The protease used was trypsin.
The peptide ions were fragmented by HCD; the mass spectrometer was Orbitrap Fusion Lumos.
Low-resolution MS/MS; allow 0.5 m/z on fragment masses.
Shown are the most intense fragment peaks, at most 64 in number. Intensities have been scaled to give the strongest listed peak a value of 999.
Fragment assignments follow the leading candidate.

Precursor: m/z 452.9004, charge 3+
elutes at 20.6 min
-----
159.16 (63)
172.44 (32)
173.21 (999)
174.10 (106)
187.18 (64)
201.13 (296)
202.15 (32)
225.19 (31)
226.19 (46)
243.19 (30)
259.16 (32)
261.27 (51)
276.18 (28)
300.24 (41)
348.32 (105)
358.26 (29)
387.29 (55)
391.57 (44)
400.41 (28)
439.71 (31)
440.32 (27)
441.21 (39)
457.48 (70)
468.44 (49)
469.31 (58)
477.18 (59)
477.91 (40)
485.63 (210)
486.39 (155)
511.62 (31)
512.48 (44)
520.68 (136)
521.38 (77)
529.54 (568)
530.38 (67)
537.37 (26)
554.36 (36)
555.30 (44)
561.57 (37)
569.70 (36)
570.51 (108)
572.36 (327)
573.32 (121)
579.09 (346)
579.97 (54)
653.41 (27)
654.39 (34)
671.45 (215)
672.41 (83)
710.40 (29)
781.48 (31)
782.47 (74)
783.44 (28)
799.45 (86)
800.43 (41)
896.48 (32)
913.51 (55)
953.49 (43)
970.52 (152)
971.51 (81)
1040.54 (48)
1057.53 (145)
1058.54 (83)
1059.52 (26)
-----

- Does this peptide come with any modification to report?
  No, none.

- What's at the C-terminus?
  It is lysine (K).

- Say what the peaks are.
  [(261.27, "y2"), (348.32, "y3"), (572.36, "y5"), (671.45, "y6"), (799.45, "y7"), (400.41, "y7++"), (913.51, "y8"), (457.48, "y8++"), (970.52, "y9"), (485.63, "y9++"), (1057.53, "y10"), (529.54, "y10++"), (579.09, "y11++"), (201.13, "b2"), (300.24, "b3"), (387.29, "b4"), (554.36, "y5-H2O"), (555.30, "y5-NH3"), (653.41, "y6-H2O"), (654.39, "y6-NH3"), (781.48, "y7-H2O"), (782.47, "y7-NH3"), (896.48, "y8-NH3"), (953.49, "y9-NH3"), (1040.54, "y10-NH3"), (173.21, "a2"), (573.32, "y5 iso1"), (672.41, "y6 iso1"), (783.44, "y7-NH3 iso1"), (800.43, "y7 iso1"), (971.51, "y9 iso1"), (1058.54, "y10 iso1")]

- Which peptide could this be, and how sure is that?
  TVVSGNQVSHSNK, secure